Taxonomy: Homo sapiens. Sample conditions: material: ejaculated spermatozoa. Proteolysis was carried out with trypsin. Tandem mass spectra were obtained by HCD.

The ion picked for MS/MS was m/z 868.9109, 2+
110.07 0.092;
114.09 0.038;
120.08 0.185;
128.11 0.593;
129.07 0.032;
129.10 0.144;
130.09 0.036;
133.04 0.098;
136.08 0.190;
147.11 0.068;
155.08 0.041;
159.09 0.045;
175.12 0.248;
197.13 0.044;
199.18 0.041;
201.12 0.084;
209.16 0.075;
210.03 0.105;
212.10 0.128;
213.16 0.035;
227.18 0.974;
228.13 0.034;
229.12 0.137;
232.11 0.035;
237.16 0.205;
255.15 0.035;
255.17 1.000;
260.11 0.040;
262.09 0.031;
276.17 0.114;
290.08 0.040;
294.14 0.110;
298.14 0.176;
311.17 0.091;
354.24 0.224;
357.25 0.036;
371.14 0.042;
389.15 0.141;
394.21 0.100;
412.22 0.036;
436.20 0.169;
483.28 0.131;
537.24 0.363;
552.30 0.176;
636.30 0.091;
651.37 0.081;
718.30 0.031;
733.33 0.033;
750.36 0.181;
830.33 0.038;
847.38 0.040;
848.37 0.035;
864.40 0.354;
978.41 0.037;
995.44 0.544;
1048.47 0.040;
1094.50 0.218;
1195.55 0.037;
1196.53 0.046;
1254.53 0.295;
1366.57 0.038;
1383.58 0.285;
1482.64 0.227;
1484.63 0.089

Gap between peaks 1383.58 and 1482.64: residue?
Observed difference: 99.06. Matching residue: valine (V). Residue mass: 99.07.

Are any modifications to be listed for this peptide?
Yes, it bears acetylation on the N-terminus, carbamidomethylation on C5 and carbamidomethylation on C12.

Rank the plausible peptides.
[+42.0106]-LVVEC[+57.0215]VMNNVTC[+57.0215]TR
Confidence: very strong, 99%

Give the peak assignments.
ion	m/z
y1+	175.12
y2+	276.17
y3+	436.20
y4+	537.24
y6+	750.36
y7+	864.40
y8+	995.44
y9+	1094.50
y10+	1254.53
y11+	1383.58
y12+	1482.64
b2+	255.17
b3+	354.24
b4+	483.28
y6-NH3+	733.33
y7-NH3+	847.38
y8-NH3+	978.41
y11-NH3+	1366.57
b2-H2O+	237.16
a1+	128.11
a2+	227.18
internal VT	201.12
internal VE	229.12
internal C[+57.0215]V-CO	232.11
internal C[+57.0215]V	260.11
internal TC[+57.0215]	262.09
internal EC[+57.0215]	290.08
internal VEC[+57.0215]-H2O	371.14
internal VEC[+57.0215]	389.15
imm. C(cam)	133.04

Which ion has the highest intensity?
m/z 255.17 corresponds to b2+, i.e. the first 2 residues (LV), charge 1+.